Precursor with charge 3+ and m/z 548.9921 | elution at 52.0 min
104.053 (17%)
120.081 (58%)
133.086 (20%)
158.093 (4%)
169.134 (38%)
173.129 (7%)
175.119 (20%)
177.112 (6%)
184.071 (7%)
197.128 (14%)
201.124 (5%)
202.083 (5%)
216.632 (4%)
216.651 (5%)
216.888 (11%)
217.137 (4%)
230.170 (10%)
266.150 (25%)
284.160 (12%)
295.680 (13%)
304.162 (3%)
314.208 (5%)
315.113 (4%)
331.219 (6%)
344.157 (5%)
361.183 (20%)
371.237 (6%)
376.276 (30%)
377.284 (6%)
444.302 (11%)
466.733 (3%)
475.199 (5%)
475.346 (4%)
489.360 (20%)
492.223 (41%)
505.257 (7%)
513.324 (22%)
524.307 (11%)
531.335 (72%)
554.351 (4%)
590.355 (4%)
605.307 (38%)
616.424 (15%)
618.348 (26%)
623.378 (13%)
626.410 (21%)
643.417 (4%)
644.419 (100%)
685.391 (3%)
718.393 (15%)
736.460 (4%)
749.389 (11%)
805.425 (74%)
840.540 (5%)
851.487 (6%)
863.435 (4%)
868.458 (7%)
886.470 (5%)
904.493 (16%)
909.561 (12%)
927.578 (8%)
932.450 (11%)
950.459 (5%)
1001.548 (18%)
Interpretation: (tmt)-TLSIPVSLLMGER
Estimated confidence: 99%
PTMs: a TMT 6/10/11-plex tag on the N-terminus | Chemical formula: C70[13C]4H130N17[15N]O21S | Precursor error: +3.7 ppm | Cleavages seen: 12 of 12 | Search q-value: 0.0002 | Species: Rattus norvegicus | Residues whose order the peaks leave open: none
Labelled peaks: 644.42 b4, 805.43 y7, 531.34 b3, 492.22 y4, 605.31 y5, 169.13 int(PV-CO), 266.15 int(PVS-H2O), 513.32 b3-H2O, 626.41 b4-H2O, 175.12 y1, 361.18 y3, 1001.55 y9, 104.05 imm. M, 904.49 y8, 718.39 y6, 616.42 a4, 197.13 int(PV), 284.16 int(PVS), 909.56 b7-H2O, 444.30 b2, 230.17 intact tag, 927.58 b7, 173.13 int(LS-CO), 331.22 b1, 201.12 int(LS), 840.54 b6, 344.16 y3-NH3, 475.20 y4-NH3, 314.21 int(LSI), 158.09 y1-NH3, 304.16 y2

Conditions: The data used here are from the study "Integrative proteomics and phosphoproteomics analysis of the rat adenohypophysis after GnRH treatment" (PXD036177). Organism of origin: Rattus norvegicus. The sample: material: adenohypophysis; multiplexed conditions: negative control and GnRH (gonadorelin) treated. Proteins were proteolysed with trypsin. MS/MS on Q Exactive HF, fragmentation by HCD.